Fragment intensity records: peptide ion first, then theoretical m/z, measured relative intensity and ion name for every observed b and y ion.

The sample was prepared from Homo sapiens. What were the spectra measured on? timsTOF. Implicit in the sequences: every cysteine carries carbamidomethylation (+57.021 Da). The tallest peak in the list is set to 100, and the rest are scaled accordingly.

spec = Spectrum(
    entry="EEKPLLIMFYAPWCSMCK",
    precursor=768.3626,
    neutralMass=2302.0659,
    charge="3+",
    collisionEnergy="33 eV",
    mz=[387.187,477.770,484.693,551.304,685.247,710.408,823.492,954.533,968.379,1039.416,1078.987,1101.601,1202.479,1335.702,1349.548],
    intensity=[94,72,66,95,48,49,47,78,34,33,100,76,73,42,28],
    ann=["b3","b8^2","y7^2","b9^2","y5","b6","b7","b8","y7","y8","b17^2","b9","y9","b11","y10"]
)

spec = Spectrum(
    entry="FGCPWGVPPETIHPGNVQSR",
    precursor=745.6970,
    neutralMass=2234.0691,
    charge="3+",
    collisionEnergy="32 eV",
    mz=[365.128,648.260,667.844,705.281,716.371,757.395,765.905,794.416,804.350,894.454,935.982,998.455],
    intensity=[36,22,76,47,85,45,85,53,74,72,48,100],
    ann=["b3","b5","y12^2","b6","y13^2","y7","y14^2","y15^2","b7","y8","y17^2","b9"]
)

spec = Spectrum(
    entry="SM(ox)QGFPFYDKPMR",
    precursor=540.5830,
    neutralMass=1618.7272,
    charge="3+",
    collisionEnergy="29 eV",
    mz=[235.075,306.159,363.133,403.212,405.202,420.155,478.737,527.263,531.307,600.797,629.308,646.334,693.337,809.397,956.466,974.408,1053.519,1200.587,1257.609],
    intensity=[80,25,41,79,67,50,79,83,49,88,80,48,100,57,29,21,72,19,45],
    ann=["b2","y2","b3","y3","y6^2","b4","y7^2","y8^2","y4","y9^2","y10^2","y5","y11^2","y6","y7","b8","y8","y9","y10"]
)